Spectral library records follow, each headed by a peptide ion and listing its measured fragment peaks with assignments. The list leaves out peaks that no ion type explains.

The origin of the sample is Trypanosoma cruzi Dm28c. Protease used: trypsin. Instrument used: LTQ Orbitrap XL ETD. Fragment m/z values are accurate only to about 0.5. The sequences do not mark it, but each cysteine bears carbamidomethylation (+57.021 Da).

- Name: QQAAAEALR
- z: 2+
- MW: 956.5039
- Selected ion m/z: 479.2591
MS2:
[175.11]=36 = y1
[239.27]=21 = b2-H2O
[311.15]=31 = b3-NH3
[359.33]=97 = y3
[360.25]=24 = y3 isotope
[381.32]=30 = b4-H2O
[382.27]=71 = b4-NH3
[488.35]=63 = y4
[559.40]=100 = y5
[560.55]=30 = y5 isotope
[581.35]=21 = b6-H2O
[582.35]=30 = b6-NH3
[630.44]=55 = y6
[701.48]=88 = y7
[702.53]=20 = y7 isotope
[766.54]=18 = b8-NH3
Confidence: 0.99

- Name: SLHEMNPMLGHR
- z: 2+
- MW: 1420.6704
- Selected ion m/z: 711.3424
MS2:
[320.16]=9 = b3-H2O
[338.15]=12 = b3
[369.17]=14 = y3
[467.18]=26 = b4
[482.30]=11 = y4
[598.21]=18 = b5
[611.41]=100 = y10++
[824.36]=42 = y7
[825.39]=22 = y7 isotope
[955.42]=39 = y8
[956.44]=27 = y8 isotope
[1084.48]=28 = y9
[1085.48]=17 = y9 isotope
Confidence: 0.98

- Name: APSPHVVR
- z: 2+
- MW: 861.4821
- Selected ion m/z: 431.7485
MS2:
[175.07]=40 = y1
[255.77]=54 = y4++
[304.25]=70 = y5++
[373.23]=33 = y3
[396.24]=100 = y7++
[510.39]=28 = y4
[607.37]=82 = y5
[608.32]=22 = y5 isotope
[694.36]=46 = y6
Confidence: 0.99

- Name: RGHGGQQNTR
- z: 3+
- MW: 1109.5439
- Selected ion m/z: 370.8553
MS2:
[175.18]=15 = y1
[176.08]=62 = b3++
[204.58]=36 = b4++
[233.10]=44 = b5++
[276.14]=29 = y2
[288.32]=14 = b6-H2O++
[297.20]=83 = b6++
[323.25]=63 = a3
[333.14]=39 = b3-H2O
[390.24]=77 = y3
[408.25]=18 = b4
[465.23]=49 = b5
[466.24]=14 = b5 isotope
[501.24]=29 = y4-NH3
[518.27]=100 = y4
[519.17]=26 = y4 isotope
[593.27]=24 = b6
[646.28]=18 = y5
[760.35]=12 = y7
Confidence: 0.99